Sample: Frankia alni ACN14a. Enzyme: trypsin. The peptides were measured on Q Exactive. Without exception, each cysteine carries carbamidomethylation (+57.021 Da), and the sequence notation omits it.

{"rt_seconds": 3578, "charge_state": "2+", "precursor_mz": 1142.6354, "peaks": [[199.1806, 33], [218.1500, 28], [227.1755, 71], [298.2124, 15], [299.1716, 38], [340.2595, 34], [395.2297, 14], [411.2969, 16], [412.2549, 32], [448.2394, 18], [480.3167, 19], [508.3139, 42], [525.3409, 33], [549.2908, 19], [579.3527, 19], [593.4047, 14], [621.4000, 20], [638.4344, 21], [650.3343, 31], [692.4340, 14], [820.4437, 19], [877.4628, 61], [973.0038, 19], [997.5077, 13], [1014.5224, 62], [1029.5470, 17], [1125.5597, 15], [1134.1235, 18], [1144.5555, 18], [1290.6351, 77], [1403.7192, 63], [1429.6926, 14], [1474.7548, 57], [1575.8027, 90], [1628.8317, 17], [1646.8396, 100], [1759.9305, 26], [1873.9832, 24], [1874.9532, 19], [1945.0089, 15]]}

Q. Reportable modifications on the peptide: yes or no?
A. Negative.

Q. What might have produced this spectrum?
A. LLLANLATALFEHGGITTTEAK
ID confidence: 99%

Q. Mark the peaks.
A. 218.1500 [y2 +AK], 448.2394 [y4 +TE], 549.2908 [y5 +T], 650.3343 [y6 +T], 820.4437 [y8 +GI], 877.4628 [y9 +G], 1014.5224 [y10 +H], 1290.6351 [y12 +FE], 1403.7192 [y13 +L], 1474.7548 [y14 +A], 1575.8027 [y15 +T], 1646.8396 [y16 +A], 1759.9305 [y17 +L], 1873.9832 [y18 +N], 1945.0089 [y19 +A], 973.0038 [y19++], 1029.5470 [y20++ +L], 227.1755 [b2 +LL], 340.2595 [b3 +L], 411.2969 [b4 +A], 525.3409 [b5 +N], 1125.5597 [y11-H2O], 1628.8317 [y16-H2O], 508.3139 [b5-NH3], 621.4000 [b6-NH3], 692.4340 [b7-NH3], 199.1806 [a2], 1134.1235 [parent-NH3++], 298.2124 [int. LLA], 299.1716 [int. LAN], 412.2549 [int. LLAN]